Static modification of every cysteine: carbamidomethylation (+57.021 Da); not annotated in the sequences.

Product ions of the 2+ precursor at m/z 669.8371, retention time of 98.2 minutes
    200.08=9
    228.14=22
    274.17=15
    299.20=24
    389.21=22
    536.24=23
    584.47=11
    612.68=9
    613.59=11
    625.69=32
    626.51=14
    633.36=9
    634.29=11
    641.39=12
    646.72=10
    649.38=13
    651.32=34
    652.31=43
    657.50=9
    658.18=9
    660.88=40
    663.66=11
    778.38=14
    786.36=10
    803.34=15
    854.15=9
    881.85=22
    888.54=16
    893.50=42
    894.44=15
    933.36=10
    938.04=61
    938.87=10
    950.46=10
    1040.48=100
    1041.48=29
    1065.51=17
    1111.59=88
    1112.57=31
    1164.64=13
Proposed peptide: NLAFDELFDVR - 99%
Modifications: none
Calculated monoisotopic mass: 1337.6616 Da
Precursor error: -1.4 ppm
Intensity explained: 62%
Backbone bonds with an ion: 9 of 10
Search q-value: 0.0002
Species: Escherichia coli
Neutral mass: 1337.660 Da
Stretches of unproven order: N1-L2
Annotation:
| m/z | ion |
|---|---|
| 200.08 | a2+ |
| 228.14 | b2+ |
| 274.17 | y2+ |
| 299.20 | b3+ |
| 389.21 | y3+ |
| 536.24 | y4+ |
| 649.38 | y5+ |
| 660.88 | p-H2O++ |
| 778.38 | y6+ |
| 786.36 | b7-NH3+ |
| 803.34 | b7+ |
| 893.50 | y7+ |
| 894.44 | y7+ iso1 |
| 933.36 | b8-NH3+ |
| 950.46 | b8+ |
| 1040.48 | y8+ |
| 1041.48 | y8+ iso1 |
| 1065.51 | b9+ |
| 1111.59 | y9+ |
| 1112.57 | y9+ iso1 |
| 1164.64 | b10+ |

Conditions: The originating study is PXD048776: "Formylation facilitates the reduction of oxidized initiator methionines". organism=Escherichia coli. The digest was prepared with trypsin. Precursor fragmentation: CID. Expect fragment mass errors of up to 0.5 m/z.